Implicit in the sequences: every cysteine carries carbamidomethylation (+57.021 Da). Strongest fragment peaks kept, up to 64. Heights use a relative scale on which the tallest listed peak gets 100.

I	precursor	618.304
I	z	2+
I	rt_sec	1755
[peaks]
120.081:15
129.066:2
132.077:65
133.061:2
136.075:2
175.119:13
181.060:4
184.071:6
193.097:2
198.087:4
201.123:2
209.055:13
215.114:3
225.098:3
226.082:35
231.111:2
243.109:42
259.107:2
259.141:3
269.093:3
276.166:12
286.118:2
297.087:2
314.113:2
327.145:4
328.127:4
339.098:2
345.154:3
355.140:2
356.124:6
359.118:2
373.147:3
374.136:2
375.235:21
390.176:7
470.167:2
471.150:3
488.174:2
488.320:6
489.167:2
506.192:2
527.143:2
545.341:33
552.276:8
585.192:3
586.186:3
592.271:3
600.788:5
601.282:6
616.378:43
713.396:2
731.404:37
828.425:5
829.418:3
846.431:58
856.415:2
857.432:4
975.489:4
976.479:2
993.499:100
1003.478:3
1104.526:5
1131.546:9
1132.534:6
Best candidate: NQFDDAGIVTR
Confidence: near certain
Not ruled out: none in contention
Theoretical neutral mass: 1234.5942 Da
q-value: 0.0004
Source protein: Ferric uptake regulation protein (fur, P0A9B1)
Species: Escherichia coli
Precursor neutral mass: 1234.593 Da
Residues whose order the peaks leave open: N1-Q2
Assignments:
| m/z | ion |
|---|---|
| 120.081 | imm. F |
| 129.066 | int AG |
| 175.119 | y1 |
| 201.123 | int VT |
| 215.114 | a2 |
| 225.098 | b2-H2O |
| 226.082 | b2-NH3 |
| 243.109 | b2 |
| 259.141 | y2-NH3 |
| 276.166 | y2 |
| 359.118 | int DDAG |
| 373.147 | b3-NH3 |
| 375.235 | y3 |
| 390.176 | b3 |
| 488.174 | b4-NH3 |
| 488.320 | y4 |
| 545.341 | y5 |
| 552.276 | y10-H2O++ |
| 616.378 | y6 |
| 713.396 | y7-H2O |
| 731.404 | y7 |
| 828.425 | y8-H2O |
| 846.431 | y8 |
| 975.489 | y9-H2O |
| 976.479 | y9-NH3 |
| 993.499 | y9 |
| 1104.526 | y10-NH3 |

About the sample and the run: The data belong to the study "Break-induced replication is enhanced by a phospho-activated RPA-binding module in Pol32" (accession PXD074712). The study covers Escherichia coli and Saccharomyces cerevisiae. The digestion used trypsin. The measurements used Orbitrap Exploris 480 as the mass spectrometer and HCD for fragmentation.